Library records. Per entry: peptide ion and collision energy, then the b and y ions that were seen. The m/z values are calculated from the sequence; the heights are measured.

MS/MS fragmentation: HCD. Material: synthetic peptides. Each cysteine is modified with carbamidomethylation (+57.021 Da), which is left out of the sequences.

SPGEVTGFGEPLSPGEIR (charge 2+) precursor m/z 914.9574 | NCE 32
175.119 [10] y1, 185.092 [14] b2, 242.114 [18] b3, 288.203 [17] y2, 371.156 [49] b4, 417.246 [3] y3,
470.225 [20] b5, 474.267 [2] y4, 571.320 [39] y5, 628.294 [4] b7, 658.352 [14] y6, 771.436 [2] y7,
775.362 [4] b8, 868.489 [95] y8, 871.441 [4] y17 2+, 961.426 [6] b10, 997.531 [13] y9, 1054.553 [60] y10,
1201.621 [30] y11, 1258.643 [71] y12, 1359.690 [100] y13, 1458.759 [35] y14, 1587.801 [5] y15, 1644.823 [16] y16

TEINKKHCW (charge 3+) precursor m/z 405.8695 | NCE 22
205.097 [2] y1, 231.098 [16] b2, 365.128 [5] y2, 426.240 [2] b7 2+, 436.713 [8] y6 2+, 493.255 [100] y7 2+,
502.187 [3] y3, 506.256 [6] b8 2+, 557.777 [39] y8 2+, 630.282 [2] y4, 758.377 [2] y5, 872.420 [1] y6

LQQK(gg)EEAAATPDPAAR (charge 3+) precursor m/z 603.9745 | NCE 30
175.119 [3] y1, 207.627 [3] y4 2+, 242.150 [23] b2, 313.666 [31] y6 2+, 364.190 [12] y7 2+, 370.208 [7] b3,
371.198 [3] b5 2+, 414.246 [87] y4, 435.719 [2] b6 2+, 471.238 [12] b7 2+, 506.757 [13] b8 2+, 529.273 [7] y5,
542.275 [4] b9 2+, 592.799 [5] b10 2+, 612.346 [3] b4, 626.326 [100] y6, 720.857 [1] y13 2+, 727.373 [27] y7,
741.389 [3] b5, 784.887 [2] y14 2+, 798.410 [25] y8, 869.448 [10] y9, 870.432 [6] b6, 940.485 [3] y10,
941.469 [7] b7, 1012.506 [6] b8, 1083.543 [5] b9, 1184.591 [2] b10

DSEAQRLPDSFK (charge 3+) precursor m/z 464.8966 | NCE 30
147.113 [25] y1, 203.066 [22] b2, 294.181 [10] y2, 297.150 [8] y5 2+, 332.109 [4] b3, 344.156 [5] b6 2+,
381.213 [33] y3, 403.146 [1] b4, 431.743 [8] y7 2+, 495.772 [25] y8 2+, 531.291 [100] y9 2+, 593.293 [41] y5,
595.812 [86] y10 2+, 639.328 [22] y11 2+, 687.306 [7] b6, 706.377 [4] y6, 800.390 [1] b7, 897.442 [10] b8,
990.537 [1] y8